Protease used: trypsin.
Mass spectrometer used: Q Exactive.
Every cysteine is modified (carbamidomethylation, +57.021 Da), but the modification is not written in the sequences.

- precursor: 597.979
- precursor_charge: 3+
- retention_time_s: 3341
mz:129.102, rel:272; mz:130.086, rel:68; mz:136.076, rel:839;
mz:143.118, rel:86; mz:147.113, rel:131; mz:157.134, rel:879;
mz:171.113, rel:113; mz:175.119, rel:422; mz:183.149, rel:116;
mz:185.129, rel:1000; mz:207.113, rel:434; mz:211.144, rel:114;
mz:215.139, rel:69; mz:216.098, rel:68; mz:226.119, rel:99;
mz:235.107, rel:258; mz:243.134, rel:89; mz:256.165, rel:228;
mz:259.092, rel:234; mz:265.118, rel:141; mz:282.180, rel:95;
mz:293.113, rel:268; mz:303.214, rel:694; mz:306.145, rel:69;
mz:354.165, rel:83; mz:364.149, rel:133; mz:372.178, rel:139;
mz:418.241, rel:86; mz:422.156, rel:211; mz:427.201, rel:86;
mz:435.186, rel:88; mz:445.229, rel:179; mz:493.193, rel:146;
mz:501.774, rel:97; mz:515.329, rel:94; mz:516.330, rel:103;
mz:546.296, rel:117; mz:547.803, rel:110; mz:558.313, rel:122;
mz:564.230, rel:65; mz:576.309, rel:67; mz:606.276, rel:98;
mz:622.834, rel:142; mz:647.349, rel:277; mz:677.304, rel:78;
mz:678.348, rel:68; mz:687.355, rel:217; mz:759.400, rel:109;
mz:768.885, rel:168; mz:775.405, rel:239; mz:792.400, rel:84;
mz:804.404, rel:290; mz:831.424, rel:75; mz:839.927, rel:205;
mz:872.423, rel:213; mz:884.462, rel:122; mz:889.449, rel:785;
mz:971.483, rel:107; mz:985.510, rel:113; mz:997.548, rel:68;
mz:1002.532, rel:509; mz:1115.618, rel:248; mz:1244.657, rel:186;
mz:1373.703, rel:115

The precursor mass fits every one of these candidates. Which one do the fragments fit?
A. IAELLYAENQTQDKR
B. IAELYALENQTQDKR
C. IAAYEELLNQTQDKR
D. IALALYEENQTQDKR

The peptide is IAAYEELLNQTQDKR (C).

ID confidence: 0.99
Ion assignments: 185.129 (b2), 157.134 (a2), 136.076 (immonium Y), 889.449 (y7), 303.214 (y2), 1002.532 (y8), 207.113 (int AY-CO), 175.119 (y1), 804.404 (y13++), 647.349 (y5), 293.113 (int YE), 235.107 (int AY), 1115.618 (y9), 775.405 (y6), 259.092 (int EE), 256.165 (b3), 687.355 (y11++), 872.423 (y7-NH3), 422.156 (int YEE), 839.927 (y14++), 1244.657 (y10), 445.229 (y7++), 768.885 (y12++), 493.193 (int AYEE), 622.834 (y10++), 265.118 (int YE-CO), 372.178 (int EEL), 364.149 (int AYE), 558.313 (y9++), 546.296 (y4), 1373.703 (y11), 985.510 (y8-NH3), 501.774 (y8++), 243.134 (int EL), 435.186 (int AAYE), 418.241 (y3), 354.165 (int EEL-H2O), 306.145 (int AAY), 215.139 (int EL-CO), 678.348 (y11-H2O++)